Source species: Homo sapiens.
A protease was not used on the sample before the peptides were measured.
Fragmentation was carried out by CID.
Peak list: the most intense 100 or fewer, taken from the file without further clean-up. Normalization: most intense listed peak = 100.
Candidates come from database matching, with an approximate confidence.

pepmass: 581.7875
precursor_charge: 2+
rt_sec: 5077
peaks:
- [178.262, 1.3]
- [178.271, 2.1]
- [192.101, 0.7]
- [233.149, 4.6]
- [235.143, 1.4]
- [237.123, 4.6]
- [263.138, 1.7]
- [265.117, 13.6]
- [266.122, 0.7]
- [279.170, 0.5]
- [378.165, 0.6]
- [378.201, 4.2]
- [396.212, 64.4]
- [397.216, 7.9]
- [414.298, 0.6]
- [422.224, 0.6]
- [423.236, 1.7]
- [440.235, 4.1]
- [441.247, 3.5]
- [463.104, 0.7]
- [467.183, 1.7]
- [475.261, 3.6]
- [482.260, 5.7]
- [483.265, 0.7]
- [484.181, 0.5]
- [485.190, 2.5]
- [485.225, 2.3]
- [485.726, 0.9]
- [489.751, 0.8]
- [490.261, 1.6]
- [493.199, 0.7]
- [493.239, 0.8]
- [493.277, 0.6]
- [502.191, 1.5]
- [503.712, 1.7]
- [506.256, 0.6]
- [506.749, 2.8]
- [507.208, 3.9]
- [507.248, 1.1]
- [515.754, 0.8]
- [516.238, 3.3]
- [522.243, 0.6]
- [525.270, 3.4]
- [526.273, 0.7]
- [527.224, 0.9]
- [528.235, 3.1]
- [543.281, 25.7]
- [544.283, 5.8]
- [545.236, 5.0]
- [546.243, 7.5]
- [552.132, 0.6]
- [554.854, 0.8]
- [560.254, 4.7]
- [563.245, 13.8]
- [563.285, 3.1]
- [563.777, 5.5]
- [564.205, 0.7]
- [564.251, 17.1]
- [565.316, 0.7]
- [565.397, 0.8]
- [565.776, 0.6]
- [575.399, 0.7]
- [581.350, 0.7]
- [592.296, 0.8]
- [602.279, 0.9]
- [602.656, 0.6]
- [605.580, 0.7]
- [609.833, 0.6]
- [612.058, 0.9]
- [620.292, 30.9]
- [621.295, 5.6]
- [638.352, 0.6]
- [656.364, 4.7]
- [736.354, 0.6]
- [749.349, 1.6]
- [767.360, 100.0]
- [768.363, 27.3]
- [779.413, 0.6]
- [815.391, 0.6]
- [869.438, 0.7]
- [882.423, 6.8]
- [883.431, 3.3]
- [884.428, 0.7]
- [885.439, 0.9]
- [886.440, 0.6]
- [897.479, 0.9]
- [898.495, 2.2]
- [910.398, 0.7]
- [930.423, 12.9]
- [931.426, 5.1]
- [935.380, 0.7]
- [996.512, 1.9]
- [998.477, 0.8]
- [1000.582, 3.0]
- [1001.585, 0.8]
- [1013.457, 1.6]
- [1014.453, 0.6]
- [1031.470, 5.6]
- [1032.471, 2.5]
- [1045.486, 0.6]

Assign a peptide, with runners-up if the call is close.
VYDELFYTL (prob. 0.99)

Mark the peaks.
233.15 y2; 235.14 a2; 237.12 internal-YT-CO; 263.14 b2; 265.12 internal-YT; 266.12 internal-YT M+1; 378.17 b3; 378.20 y3-H2O; 396.21 y3; 397.22 y3 M+1; 507.21 b4; 525.27 y4-H2O; 526.27 y4-H2O M+1; 543.28 y4; 544.28 y4 M+1; 592.30 a5; 602.28 b5-H2O; 620.29 b5; 621.30 b5 M+1; 638.35 y5-H2O; 656.36 y5; 749.35 b6-H2O; 767.36 b6; 768.36 b6 M+1; 882.42 y7-H2O; 883.43 y7-H2O M+1; 884.43 y7-H2O M+2; 930.42 b7; 931.43 b7 M+1; 1013.46 b8-H2O; 1014.45 b8-H2O M+1; 1031.47 b8; 1032.47 b8 M+1; 1045.49 y8-H2O

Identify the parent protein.
EH domain-containing protein 4 (EHD4, Q9H223), residues 450 to 458.

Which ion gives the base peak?
The peak at m/z 767.360 is assigned to b6, which represents the first 6 residues (VYDELF), charge 1+.